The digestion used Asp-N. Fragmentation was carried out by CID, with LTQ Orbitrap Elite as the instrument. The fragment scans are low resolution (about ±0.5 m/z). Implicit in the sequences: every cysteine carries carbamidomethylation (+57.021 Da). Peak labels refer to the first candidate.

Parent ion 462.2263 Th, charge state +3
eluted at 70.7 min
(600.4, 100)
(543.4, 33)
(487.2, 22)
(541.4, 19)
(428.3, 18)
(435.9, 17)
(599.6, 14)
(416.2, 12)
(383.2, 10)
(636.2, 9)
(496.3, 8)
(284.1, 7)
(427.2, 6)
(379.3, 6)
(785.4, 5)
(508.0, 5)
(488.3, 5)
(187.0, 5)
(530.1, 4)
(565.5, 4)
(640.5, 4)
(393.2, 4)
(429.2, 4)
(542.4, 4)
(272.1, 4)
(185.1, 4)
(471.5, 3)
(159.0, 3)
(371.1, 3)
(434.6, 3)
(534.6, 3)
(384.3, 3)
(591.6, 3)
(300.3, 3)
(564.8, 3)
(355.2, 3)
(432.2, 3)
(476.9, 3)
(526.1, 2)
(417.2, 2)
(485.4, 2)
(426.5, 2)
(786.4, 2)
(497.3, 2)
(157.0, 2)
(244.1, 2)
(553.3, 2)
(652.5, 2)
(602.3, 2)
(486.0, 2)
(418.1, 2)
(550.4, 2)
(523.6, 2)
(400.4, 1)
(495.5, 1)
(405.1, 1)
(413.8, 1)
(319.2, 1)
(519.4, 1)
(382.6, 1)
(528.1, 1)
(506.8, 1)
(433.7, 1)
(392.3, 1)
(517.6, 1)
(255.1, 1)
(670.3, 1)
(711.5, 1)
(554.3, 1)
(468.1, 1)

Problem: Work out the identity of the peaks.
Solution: y(3) +PYH 416.2, y(4) +A 487.2, y(5) +L 600.4, y(8)++ +HNY 508.0, y(9)++ +A 543.4, y(10)++ +L 599.6, b(2) +DA 187.0, b(3) +L 300.3, b(7) 785.4, b(7)++ 393.2, b(9)++ +LA 485.4, a(2) 159.0, a(3) 272.1, y(3) M+1 417.2, y(4) M+1 488.3, b(7) M+1 786.4

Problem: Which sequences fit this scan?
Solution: DALAHNYLAPYH
Match probability: 0.99

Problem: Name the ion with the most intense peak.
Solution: m/z 600.4, ion y(5), the last 5 residues (LAPYH), charge 1+.

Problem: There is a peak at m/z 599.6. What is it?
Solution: m/z 599.6, ion y(10)++, the last 10 residues (LAHNYLAPYH), charge 2+.